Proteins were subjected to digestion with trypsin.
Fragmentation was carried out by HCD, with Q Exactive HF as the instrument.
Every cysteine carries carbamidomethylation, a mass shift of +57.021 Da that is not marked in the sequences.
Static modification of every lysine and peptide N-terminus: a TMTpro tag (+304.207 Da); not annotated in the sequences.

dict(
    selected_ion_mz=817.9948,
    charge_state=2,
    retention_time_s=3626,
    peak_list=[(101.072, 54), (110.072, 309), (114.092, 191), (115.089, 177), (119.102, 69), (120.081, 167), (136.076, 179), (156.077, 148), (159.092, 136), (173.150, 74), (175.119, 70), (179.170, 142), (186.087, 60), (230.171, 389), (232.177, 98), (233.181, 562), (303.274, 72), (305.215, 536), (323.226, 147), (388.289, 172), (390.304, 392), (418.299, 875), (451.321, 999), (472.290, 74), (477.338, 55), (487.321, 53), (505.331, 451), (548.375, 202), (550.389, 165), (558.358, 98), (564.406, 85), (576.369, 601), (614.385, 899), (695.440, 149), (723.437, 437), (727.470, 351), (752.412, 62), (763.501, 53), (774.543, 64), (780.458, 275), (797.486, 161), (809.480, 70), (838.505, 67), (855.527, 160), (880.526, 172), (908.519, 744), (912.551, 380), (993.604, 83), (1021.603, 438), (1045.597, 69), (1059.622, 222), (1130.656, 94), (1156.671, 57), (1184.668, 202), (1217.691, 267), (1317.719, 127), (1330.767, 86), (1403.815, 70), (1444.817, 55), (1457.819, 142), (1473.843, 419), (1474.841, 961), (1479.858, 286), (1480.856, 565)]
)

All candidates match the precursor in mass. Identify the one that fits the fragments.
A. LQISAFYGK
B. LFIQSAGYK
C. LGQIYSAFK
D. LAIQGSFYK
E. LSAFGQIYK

E

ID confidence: high
Interpreted peaks:
451.321 → y1
614.385 → y2
418.299 → b1
908.519 → b6
576.369 → b3
305.215 → cleaved tag
505.331 → b2
1021.603 → b7
723.437 → b4
390.304 → a1
912.551 → y5
727.470 → y3
780.458 → b5
1217.691 → y8
1059.622 → y6
548.375 → a3
1184.668 → b8
136.076 → imm(Y)
880.526 → a6
120.081 → imm(F)
855.527 → y4
695.440 → a4
558.358 → b3-H2O
1130.656 → y7
993.604 → a7
809.480 → p-NH3(2+)
838.505 → y4-NH3
186.087 → GQ internal
1156.671 → a8
477.338 → a2
101.072 → imm(Q)
487.321 → b2-H2O